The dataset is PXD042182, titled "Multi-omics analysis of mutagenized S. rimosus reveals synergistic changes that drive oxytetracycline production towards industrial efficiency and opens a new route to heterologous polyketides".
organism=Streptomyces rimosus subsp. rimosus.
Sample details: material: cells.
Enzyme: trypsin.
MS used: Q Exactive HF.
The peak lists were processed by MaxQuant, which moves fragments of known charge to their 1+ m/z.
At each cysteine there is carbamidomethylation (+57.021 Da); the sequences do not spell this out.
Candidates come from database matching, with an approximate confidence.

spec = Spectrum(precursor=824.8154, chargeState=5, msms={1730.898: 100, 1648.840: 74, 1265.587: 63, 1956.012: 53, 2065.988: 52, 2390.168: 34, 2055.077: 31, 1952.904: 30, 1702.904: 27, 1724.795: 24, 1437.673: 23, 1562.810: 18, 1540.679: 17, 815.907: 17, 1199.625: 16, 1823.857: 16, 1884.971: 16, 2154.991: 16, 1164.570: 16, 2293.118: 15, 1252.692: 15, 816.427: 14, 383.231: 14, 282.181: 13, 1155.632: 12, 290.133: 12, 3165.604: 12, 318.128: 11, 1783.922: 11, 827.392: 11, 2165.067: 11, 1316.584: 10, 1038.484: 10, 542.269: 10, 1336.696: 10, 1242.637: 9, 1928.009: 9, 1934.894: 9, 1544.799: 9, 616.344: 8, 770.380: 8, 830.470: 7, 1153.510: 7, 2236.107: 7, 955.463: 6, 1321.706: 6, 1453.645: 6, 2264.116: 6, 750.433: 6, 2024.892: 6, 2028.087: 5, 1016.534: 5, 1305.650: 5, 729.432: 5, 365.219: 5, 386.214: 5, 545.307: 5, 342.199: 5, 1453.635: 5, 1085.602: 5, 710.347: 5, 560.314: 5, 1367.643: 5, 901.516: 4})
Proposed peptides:
1. RGAGAELN[+0.9840]GQPLRPGSPAPGAVLEVAISHYDFTDDEQKR: high
Elemental formula: C178H279N53O60
Mass error: -0.1 ppm
Cleavages seen: 19 of 38
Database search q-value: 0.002
Protein match: inositol-phosphate phosphatase (suhB1, A0ABY3YVV2)
Species: Streptomyces rimosus
Peak identities:
* 560.314 = y4
* 1038.484 = y8
* 1153.510 = y9
* 1316.584 = y10
* 1453.635 = y11
* 1540.679 = y12
* 1724.795 = y14
* 1823.857 = y15
* 1952.904 = y16
* 2065.988 = y17
* 2165.067 = y18
* 2236.107 = y19
* 2293.118 = y20
* 2390.168 = y21
* 3165.604 = y29
* 542.269 = b6
* 770.380 = b8
* 955.463 = b10
* 1321.706 = b13
* 1562.810 = b16
* 1730.898 = b18
* 1884.971 = b20
* 1956.012 = b21
* 2055.077 = b22
* 1934.894 = y16-H2O
* 1544.799 = b16-H2O
* 1702.904 = a18
* 1928.009 = a21